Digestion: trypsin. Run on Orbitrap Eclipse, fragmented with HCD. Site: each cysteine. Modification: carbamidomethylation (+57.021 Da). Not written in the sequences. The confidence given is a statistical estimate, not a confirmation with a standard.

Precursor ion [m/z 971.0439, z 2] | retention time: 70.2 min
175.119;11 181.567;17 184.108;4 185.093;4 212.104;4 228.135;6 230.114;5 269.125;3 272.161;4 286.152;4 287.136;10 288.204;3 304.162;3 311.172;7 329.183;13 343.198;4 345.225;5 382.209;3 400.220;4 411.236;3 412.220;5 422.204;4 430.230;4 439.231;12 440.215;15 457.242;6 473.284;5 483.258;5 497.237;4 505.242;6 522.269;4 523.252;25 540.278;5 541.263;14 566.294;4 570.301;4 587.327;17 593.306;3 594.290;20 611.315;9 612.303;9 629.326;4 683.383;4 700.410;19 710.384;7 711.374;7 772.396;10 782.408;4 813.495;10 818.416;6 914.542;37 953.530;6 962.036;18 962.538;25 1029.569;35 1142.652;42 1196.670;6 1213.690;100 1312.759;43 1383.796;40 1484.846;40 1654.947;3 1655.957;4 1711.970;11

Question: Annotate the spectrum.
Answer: 175.119: y_1 +R, 345.225: y_2 +K[Acetyl], 473.284: y_3 +Q, 587.327: y_4 +N, 700.410: y_5 +L, 813.495: y_6 +I, 914.542: y_7 +T, 1029.569: y_8 +D, 1142.652: y_9 +L, 1213.690: y_10 +A, 1312.759: y_11 +V, 1383.796: y_12 +A, 1484.846: y_13 +T, 1654.947: y_14 +K[Acetyl], 1711.970: y_15 +G, 230.114: b_2 +QT, 287.136: b_3 +G, 457.242: b_4 +K[Acetyl], 629.326: b_6 +TA, 400.220: b_8^2 +VA, 570.301: y_4-17, 683.383: y_5-17, 1196.670: y_10-17, 212.104: b_2-18, 269.125: b_3-18, 439.231: b_4-18, 440.215: b_4-17, 540.278: b_5-18, 541.263: b_5-17, 611.315: b_6-18, 612.303: b_6-17, 710.384: b_7-18, 711.374: b_7-17, 782.408: b_8-17, 962.036: parent-18^2, 962.538: parent-17^2, 228.135: internal GK[Acetyl], 272.161: internal K[Acetyl]T, 311.172: internal TGK[Acetyl]-18, 329.183: internal TGK[Acetyl], 343.198: internal K[Acetyl]TA, 430.230: internal TGK[Acetyl]T, 1655.957: y_14+i

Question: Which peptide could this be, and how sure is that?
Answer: {"QTGK[Acetyl]TAVALDTILNQK[Acetyl]R": "90%"}

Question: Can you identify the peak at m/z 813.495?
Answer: Peak m/z 813.495 -> y_6: the last 6 residues (ILNQKR), charge 1+.

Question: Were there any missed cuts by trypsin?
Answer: None present.

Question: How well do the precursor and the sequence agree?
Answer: The deviation from the calculated m/z of 971.0418 is +2.1 ppm.